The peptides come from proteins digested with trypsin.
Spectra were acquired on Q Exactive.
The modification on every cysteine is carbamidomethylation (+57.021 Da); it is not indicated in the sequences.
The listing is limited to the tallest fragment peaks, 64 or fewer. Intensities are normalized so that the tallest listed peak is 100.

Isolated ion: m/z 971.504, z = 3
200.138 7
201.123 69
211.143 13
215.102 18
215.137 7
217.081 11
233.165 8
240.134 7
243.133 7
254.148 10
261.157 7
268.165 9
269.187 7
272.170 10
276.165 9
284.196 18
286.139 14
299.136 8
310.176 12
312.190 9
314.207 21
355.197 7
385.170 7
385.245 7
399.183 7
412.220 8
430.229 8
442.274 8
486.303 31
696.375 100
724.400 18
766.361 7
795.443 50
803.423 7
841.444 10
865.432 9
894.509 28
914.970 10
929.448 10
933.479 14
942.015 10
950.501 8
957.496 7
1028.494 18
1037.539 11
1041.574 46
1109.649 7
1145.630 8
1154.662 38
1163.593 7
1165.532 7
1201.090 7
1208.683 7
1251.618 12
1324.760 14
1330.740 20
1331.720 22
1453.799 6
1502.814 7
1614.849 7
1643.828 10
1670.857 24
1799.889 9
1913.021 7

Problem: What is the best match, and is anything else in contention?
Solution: TVIATGSIADALEGCEGILFVVPSHVTR (99%)

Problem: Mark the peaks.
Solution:
201.123  b_2
215.137  int(LE-CO)
233.165  int(LF-CO)
243.133  int(LE)
261.157  int(LF)
276.165  y_2
284.196  int(VIA)
314.207  b_3
385.245  b_4
696.375  y_6
795.443  y_7
894.509  y_8
1041.574  y_9
1154.662  y_10
1324.760  y_12
1453.799  y_13
1670.857  y_15
1799.889  y_16

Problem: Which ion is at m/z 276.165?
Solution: The ion y_2 gives the peak at m/z 276.165; it corresponds to the last 2 residues (TR), charge 1+.

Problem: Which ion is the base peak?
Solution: Assignment for m/z 696.375: y_6, i.e. the last 6 residues (PSHVTR), charge 1+.

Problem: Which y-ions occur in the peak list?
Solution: y2, y6, y7, y8, y9, y10, y12, y13, y15 and y16.

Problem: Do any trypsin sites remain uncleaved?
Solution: None.